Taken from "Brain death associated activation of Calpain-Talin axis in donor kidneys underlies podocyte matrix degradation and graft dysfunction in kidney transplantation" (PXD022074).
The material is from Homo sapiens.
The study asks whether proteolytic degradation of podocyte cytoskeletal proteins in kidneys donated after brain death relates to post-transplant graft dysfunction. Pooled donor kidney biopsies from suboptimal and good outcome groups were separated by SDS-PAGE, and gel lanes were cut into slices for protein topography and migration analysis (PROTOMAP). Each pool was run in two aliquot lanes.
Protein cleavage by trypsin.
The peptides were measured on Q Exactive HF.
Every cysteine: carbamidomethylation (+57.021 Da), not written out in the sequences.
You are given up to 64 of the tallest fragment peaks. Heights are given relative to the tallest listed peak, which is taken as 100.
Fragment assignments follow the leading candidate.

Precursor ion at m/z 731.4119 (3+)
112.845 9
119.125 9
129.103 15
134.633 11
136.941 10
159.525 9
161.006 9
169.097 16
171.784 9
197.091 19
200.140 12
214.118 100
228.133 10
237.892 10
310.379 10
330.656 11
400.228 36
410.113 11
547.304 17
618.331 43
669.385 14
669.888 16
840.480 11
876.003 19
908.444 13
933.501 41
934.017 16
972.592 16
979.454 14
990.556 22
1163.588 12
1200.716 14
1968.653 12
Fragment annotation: b(2)-NH3 at 197.09; internal NL-CO at 200.14; b(2) at 214.12; internal NL at 228.13; y(3) at 400.23; y(4) at 547.30; y(5) at 618.33; y(11)^2+ at 669.39; y(11)^2+ iso1 at 669.89; y(14)^2+ at 840.48; y(15)^2+ at 876.00; y(16)^2+ at 933.50; y(8) at 972.59; y(10) at 1200.72
Shortlist:
1. VNLDALTQHLDKILAFPQR (99%)
Chemical formula: C99H162N28O28 | Calculated monoisotopic mass: 2191.2113 Da | Backbone bonds with an ion: 10 of 18 | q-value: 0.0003 | Protein match: sn-1-specific diacylglycerol lipase ABHD11 (ABHD11, Q8NFV4) | Location: 225-243 | Species: Homo sapiens | Residues whose order the peaks leave open: V1-N2, L6-Q8, L10-D11, K12-L14, P17-R19